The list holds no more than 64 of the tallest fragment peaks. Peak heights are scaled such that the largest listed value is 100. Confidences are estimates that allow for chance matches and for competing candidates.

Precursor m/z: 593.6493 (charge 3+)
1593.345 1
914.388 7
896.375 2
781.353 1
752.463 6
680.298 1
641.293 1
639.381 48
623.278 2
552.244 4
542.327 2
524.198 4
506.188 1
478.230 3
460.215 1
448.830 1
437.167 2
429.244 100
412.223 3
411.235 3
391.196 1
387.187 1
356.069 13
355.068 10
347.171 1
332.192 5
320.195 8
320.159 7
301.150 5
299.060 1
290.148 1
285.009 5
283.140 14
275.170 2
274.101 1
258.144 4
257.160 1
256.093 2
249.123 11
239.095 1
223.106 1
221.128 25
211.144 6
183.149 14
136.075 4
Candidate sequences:
1. TFAASYGTDLLPIPGQK | very high, 99%
Mods: none
Formula: C82H127N19O25
Precursor error: +0.6 ppm
Explained intensity: 85%
Bonds covered: 12 of 16
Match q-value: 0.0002
Order taken from the database: T1-F2, G7-D9, Q16-K17
Annotation:
1593.345 1 <n/a>
914.388 7 <b9>
896.375 2 <b9-H2O>
781.353 1 <b8-H2O>
752.463 6 <y7>
680.298 1 <b7-H2O>
641.293 1 <b6>
639.381 48 <y6>
623.278 2 <b6-H2O>
552.244 4 <n/a>
542.327 2 <y5>
524.198 4 <n/a>
506.188 1 <n/a>
478.230 3 <b5>
460.215 1 <b5-H2O>
448.830 1 <n/a>
437.167 2 <int. YGTD>
429.244 100 <y4>
412.223 3 <y4-NH3>
411.235 3 <y4-H2O>
391.196 1 <b4>
387.187 1 <int. GTDL>
356.069 13 <n/a>
355.068 10 <n/a>
347.171 1 <n/a>
332.192 5 <y3>
320.195 8 <y6++>
320.159 7 <b3>
301.150 5 <n/a>
299.060 1 <n/a>
290.148 1 <int. FAA>
285.009 5 <n/a>
283.140 14 <int. PGQ>
275.170 2 <y2>
274.101 1 <int. GTD>
258.144 4 <y2-NH3>
257.160 1 <y2-H2O>
256.093 2 <int. GTD-H2O>
249.123 11 <b2>
239.095 1 <n/a>
223.106 1 <n/a>
221.128 25 <a2>
211.144 6 <int. LP>
183.149 14 <int. LP-CO>
136.075 4 <imm. Y>

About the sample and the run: Organism: Xenopus laevis. Digestion was done with trypsin. Instrument | Q Exactive Plus.